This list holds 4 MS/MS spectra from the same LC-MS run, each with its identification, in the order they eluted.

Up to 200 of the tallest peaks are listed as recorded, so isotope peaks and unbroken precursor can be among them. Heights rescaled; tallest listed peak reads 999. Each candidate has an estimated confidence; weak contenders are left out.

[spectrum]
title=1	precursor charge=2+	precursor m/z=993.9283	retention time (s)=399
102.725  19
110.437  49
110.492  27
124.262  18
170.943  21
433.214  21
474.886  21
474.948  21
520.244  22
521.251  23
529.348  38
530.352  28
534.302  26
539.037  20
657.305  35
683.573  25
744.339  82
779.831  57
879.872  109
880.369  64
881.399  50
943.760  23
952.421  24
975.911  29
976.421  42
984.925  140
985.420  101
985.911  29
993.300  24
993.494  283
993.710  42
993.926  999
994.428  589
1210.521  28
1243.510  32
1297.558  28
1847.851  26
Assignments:
mz,ion
433.214,y(5)
520.244,y(6) +S
657.305,y(7) +H
744.339,y(8) +S
881.399,y(9) +H
952.421,y(10) +A
1210.521,y(13) +GSN
1297.558,y(14) +S
779.831,y(17)^2+ +SSS
879.872,y(19)^2+ +AE
1243.510,b(13)
984.925,prec-H2O^2+
993.926,prec^2+
880.369,y(19)^2+ 13C
985.420,prec-H2O^2+ 13C
994.428,prec^2+ 13C
Possible peptides:
1. LDAESSSSGSNAHSHSSGGGR (secure, 99%)
Matched intensity: 74%

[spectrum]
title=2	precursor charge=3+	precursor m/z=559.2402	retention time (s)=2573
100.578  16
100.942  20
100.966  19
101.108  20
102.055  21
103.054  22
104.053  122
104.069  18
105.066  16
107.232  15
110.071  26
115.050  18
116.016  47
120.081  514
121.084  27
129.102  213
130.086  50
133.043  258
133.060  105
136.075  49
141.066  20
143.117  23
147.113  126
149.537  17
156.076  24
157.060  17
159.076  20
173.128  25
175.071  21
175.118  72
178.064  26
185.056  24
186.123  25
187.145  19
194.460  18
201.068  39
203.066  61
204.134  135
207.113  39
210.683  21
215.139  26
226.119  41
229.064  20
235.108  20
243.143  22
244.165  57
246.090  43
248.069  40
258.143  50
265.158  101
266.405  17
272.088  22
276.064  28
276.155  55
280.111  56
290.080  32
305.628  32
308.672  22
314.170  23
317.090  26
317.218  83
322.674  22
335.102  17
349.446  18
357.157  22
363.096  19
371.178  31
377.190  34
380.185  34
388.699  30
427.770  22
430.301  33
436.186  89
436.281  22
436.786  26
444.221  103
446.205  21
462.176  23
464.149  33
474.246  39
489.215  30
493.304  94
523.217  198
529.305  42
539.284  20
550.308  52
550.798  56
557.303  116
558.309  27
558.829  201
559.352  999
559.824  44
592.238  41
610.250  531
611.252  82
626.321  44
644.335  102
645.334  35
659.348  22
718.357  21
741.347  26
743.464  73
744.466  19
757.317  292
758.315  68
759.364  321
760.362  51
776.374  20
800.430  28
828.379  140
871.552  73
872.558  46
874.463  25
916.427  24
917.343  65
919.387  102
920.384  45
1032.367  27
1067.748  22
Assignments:
mz,ion
147.113,y(1) +K
276.155,y(2) +E
436.186,y(3) +C[+57.0215]
523.217,y(4) +S
610.250,y(5) +S
305.628,y(5)^2+
757.317,y(6) +F
917.343,y(7) +C[+57.0215]
1032.367,y(8) +D
444.221,b(4)
557.303,b(5) +L
644.335,b(6) +S
322.674,b(6)^2+
759.364,b(7) +D
380.185,b(7)^2+
919.387,b(8) +C[+57.0215]
129.102,y(1)-H2O
130.086,y(1)-NH3
258.143,y(2)-H2O
592.238,y(5)-H2O
626.321,b(6)-H2O
741.347,b(7)-H2O
371.178,b(7)-H2O^2+
529.305,a(5)
157.060,internal SS-H2O
175.071,internal SS
185.056,internal SD-H2O
187.145,internal TL-CO
203.066,internal SD
207.113,internal FS-CO
215.139,internal TL
235.108,internal FS
248.069,internal SC[+57.0215]
276.064,internal DC[+57.0215]
290.080,internal C[+57.0215]E
317.090,internal SSC[+57.0215]-H2O
335.102,internal SSC[+57.0215]
363.096,internal SDC[+57.0215]
101.108,imm(K)
102.055,imm(E)
120.081,imm(F)
133.043,imm(C(cam))
121.084,imm(F) 13C
558.309,b(5) 13C
611.252,y(5) 13C
645.334,b(6) 13C
758.315,y(6) 13C
760.362,b(7) 13C
920.384,b(8) 13C
Possible peptides:
1. GRETLSDC[+57.0215]FSSC[+57.0215]EK (secure, 99%)
Matched intensity: 53%

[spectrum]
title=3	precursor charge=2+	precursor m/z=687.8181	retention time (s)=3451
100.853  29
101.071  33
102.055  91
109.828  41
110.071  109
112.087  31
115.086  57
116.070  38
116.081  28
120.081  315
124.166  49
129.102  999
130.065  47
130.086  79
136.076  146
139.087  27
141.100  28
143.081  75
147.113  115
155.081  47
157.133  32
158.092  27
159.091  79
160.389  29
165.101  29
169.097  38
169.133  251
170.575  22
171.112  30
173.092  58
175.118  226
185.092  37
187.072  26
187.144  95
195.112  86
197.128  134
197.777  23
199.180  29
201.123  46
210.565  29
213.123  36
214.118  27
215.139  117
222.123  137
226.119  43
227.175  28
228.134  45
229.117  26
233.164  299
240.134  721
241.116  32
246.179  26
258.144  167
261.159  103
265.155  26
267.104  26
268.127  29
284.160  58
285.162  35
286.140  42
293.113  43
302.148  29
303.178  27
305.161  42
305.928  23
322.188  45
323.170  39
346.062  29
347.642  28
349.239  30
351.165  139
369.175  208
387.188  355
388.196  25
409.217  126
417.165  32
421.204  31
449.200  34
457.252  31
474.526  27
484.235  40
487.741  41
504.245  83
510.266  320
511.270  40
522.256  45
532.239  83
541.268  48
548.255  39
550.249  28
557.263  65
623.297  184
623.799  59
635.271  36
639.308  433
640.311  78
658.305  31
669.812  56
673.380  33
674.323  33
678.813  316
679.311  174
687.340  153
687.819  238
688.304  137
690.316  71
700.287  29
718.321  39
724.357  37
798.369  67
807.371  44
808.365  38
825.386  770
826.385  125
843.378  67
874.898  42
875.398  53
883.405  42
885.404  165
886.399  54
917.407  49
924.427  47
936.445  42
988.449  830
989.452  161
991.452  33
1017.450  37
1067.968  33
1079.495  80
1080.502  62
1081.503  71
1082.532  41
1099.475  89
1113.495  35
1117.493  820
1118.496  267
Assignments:
mz,ion
175.118,y(1) +R
322.188,y(2) +F
409.217,y(3) +S
510.266,y(4) +T
639.308,y(5) +E
825.386,y(6) +W
988.449,y(7) +Y
1117.493,y(8) +E
623.297,y(9)^2+ +K
258.144,b(2) +EK
387.188,b(3) +E
550.249,b(4) +Y
158.092,y(1)-NH3
305.161,y(2)-NH3
807.371,y(6)-H2O
1099.475,y(8)-H2O
240.134,b(2)-H2O
241.116,b(2)-NH3
369.175,b(3)-H2O
532.239,b(4)-H2O
718.321,b(5)-H2O
102.055,a(1)
522.256,a(4)
678.813,prec-H2O^2+
687.819,prec^2+
293.113,internal EY
421.204,internal KEY
112.087,imm(R-NH3)
120.081,imm(F)
136.076,imm(Y)
159.091,imm(W)
511.270,y(4) 13C
623.799,y(9)^2+ 13C
640.311,y(5) 13C
679.311,prec-H2O^2+ 13C
826.385,y(6) 13C
989.452,y(7) 13C
1118.496,y(8) 13C
Possible peptides:
1. EKEYWETSFR (secure, 99%)
Matched intensity: 55%

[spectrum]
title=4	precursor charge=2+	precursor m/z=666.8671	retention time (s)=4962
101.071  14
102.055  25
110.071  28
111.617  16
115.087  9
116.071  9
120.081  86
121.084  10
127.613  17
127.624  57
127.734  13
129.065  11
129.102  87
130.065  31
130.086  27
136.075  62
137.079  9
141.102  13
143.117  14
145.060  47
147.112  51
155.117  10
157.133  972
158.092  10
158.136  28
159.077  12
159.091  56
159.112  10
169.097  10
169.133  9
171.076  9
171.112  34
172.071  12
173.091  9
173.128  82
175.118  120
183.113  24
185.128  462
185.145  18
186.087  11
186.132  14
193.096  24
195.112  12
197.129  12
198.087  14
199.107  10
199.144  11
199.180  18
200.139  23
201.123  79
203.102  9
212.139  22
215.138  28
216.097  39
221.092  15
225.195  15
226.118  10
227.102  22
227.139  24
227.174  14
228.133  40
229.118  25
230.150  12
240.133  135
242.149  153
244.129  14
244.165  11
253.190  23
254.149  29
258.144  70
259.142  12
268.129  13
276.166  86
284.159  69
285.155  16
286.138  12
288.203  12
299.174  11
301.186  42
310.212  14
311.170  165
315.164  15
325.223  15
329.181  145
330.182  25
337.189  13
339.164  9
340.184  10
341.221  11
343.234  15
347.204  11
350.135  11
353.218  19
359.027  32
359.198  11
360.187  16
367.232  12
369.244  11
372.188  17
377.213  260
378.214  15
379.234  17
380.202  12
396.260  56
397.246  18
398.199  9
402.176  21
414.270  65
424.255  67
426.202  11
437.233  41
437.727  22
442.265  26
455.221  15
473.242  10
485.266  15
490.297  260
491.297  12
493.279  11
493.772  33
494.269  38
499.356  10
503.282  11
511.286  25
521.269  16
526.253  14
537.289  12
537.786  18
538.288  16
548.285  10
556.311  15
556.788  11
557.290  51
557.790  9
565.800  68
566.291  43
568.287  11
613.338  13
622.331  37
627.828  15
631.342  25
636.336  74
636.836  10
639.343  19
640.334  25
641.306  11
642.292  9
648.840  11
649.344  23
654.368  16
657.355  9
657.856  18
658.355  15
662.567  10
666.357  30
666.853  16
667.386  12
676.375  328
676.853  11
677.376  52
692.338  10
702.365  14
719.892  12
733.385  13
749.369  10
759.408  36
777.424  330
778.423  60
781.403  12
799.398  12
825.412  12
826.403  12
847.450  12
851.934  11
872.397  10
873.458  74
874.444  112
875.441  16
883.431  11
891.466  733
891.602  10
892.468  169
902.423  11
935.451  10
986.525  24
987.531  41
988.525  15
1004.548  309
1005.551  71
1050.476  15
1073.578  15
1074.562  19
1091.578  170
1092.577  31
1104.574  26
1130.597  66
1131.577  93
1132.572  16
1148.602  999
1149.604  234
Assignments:
mz,ion
175.118,y(1) +R
276.166,y(2) +T
377.213,y(3) +T
490.297,y(4) +L
676.375,y(5) +W
777.424,y(6) +T
891.466,y(7) +N
1004.548,y(8) +L
1091.578,y(9) +S
1148.602,y(10) +G
631.342,y(11)^2+ +L
185.128,b(2) +AL
242.149,b(3) +G
329.181,b(4) +S
442.265,b(5) +L
556.311,b(6) +N
657.355,b(7) +T
158.092,y(1)-NH3
259.142,y(2)-NH3
360.187,y(3)-NH3
759.408,y(6)-H2O
873.458,y(7)-H2O
874.444,y(7)-NH3
437.233,y(7)-H2O^2+
437.727,y(7)-NH3^2+
987.531,y(8)-NH3
493.772,y(8)-H2O^2+
494.269,y(8)-NH3^2+
1073.578,y(9)-H2O
1074.562,y(9)-NH3
537.289,y(9)-H2O^2+
537.786,y(9)-NH3^2+
1130.597,y(10)-H2O
1131.577,y(10)-NH3
565.800,y(10)-H2O^2+
566.291,y(10)-NH3^2+
311.170,b(4)-H2O
424.255,b(5)-H2O
639.343,b(7)-H2O
640.334,b(7)-NH3
826.403,b(8)-NH3
157.133,a(2)
301.186,a(4)
414.270,a(5)
657.856,prec-H2O^2+
143.117,internal LG-CO
145.060,internal GS
171.112,internal LG
173.128,internal SL-CO
183.113,internal SL-H2O
197.129,internal LT-H2O
198.087,internal NT-H2O
200.139,internal LN-CO
201.123,internal SL
203.102,internal TT
215.138,internal LT
216.097,internal NT
228.133,internal LN
240.133,internal LGS-H2O
258.144,internal LGS
315.164,internal SLN
372.188,internal GSLN
402.176,internal NTW
159.091,imm(W)
158.136,a(2) 13C
186.132,b(2) 13C
330.182,b(4) 13C
378.214,y(3) 13C
491.297,y(4) 13C
538.288,y(9)-NH3^2+ 13C
658.355,prec-H2O^2+ 13C
677.376,y(5) 13C
778.423,y(6) 13C
875.441,y(7)-NH3 13C
892.468,y(7) 13C
1005.551,y(8) 13C
1092.577,y(9) 13C
1132.572,y(10)-NH3 13C
1149.604,y(10) 13C
Possible peptides:
1. ALGSLNTWLTTR (secure, 99%)
Matched intensity: 79%

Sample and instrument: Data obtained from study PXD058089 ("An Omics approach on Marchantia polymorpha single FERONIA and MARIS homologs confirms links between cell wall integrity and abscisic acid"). This sample is of Marchantia polymorpha origin. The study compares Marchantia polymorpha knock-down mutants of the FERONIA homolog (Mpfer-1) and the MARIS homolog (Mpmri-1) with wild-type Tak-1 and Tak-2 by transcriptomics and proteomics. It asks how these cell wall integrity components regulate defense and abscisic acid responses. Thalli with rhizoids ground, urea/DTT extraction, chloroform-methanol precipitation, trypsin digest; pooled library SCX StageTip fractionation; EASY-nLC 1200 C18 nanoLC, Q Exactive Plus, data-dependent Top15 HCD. Experimental condition: run type: fraction series; material: thallus with rhizoids; pooled conditions: Tak-1, Tak-2, Mpfer-1, Mpmri-1; extract: strong cation exchange fractionation; fraction: SCX fraction 8. Proteins were cut into peptides with trypsin. Instrument: Q Exactive Plus; fragmentation: HCD.